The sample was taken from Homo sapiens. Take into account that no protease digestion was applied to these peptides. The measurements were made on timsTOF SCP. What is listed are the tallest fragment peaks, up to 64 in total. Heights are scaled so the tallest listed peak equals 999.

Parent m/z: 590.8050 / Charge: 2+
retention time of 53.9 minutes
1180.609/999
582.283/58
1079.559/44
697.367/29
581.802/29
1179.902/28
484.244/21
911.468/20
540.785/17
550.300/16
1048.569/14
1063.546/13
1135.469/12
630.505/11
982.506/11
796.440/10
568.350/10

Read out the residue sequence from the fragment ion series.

The neutral mass is 1179.595 Da for the 2+ precursor at m/z 590.8050.

y-ion ladder, read starting at the C-terminus, from H2O plus a proton (19.018):
y(n) 550.300: +531.282 = a gap, left open
y(n) 697.367: +147.067 = F
y(n) 796.440: +99.073 = V
y(n) 911.468: +115.028 = D
y(n) 982.506: +71.038 = A
y(n) 1079.559: +97.053 = P
Subtract the last y ion from the whole peptide (MH+): 101.04 = T

What the steps support is TPADVF[531.282 Da]; they leave the rest open.

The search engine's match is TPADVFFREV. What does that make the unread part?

FREV weighs 531.281, for the gap of 531.282.
Its calculated mass is 1179.592 Da, and the precursor gives 1179.595.

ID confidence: secure, 99%
Marked peaks:
| m/z | ion |
|---|---|
| 484.24 | b5 |
| 550.30 | y4 |
| 581.80 | parent-H2O^2 |
| 697.37 | y5 |
| 796.44 | y6 |
| 911.47 | y7 |
| 982.51 | y8 |
| 1079.56 | y9 |
| 1180.61 | parent |